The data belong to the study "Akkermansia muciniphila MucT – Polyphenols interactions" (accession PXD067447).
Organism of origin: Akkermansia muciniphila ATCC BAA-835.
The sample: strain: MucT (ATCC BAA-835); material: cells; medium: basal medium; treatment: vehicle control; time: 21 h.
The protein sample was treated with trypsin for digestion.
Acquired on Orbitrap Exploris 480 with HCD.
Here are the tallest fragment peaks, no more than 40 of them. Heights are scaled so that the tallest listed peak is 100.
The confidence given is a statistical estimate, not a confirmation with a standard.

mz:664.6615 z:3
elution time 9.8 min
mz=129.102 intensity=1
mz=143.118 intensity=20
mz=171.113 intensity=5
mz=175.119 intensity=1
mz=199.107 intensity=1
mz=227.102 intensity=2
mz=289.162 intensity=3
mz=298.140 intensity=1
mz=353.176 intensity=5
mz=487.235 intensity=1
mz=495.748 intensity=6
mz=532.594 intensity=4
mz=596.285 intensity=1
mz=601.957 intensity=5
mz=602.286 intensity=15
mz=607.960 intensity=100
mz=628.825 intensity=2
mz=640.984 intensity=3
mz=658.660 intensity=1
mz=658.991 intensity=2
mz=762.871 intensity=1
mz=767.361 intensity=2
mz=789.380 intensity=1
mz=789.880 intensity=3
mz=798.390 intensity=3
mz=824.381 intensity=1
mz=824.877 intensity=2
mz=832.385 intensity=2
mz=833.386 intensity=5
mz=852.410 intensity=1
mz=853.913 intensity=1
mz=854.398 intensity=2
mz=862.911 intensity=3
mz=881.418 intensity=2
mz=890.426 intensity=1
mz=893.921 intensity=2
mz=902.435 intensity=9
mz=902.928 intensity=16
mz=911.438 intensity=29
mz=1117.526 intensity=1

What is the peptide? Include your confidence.
AVPEAYKQDREMRENR
ID confidence: confident, 99%

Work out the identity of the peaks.
a2 143.118; b2 171.113; y1 175.119; int. PE-CO 199.107; int. PE 227.102; y2 289.162; int. PEA 298.140; y5^2 353.176; y7-NH3^2 487.235; y7^2 495.748; y14^3 607.960; y15^3 640.984; prec-H2O^3 658.660; prec-NH3^3 658.991; y11^2 762.871; y12-H2O^2 789.380; y12-NH3^2 789.880; y12^2 798.390; b14^2 852.410; y13-H2O^2 853.913; y13-NH3^2 854.398; y13^2 862.911; y14-H2O^2 902.435; y14-NH3^2 902.928; y14^2 911.438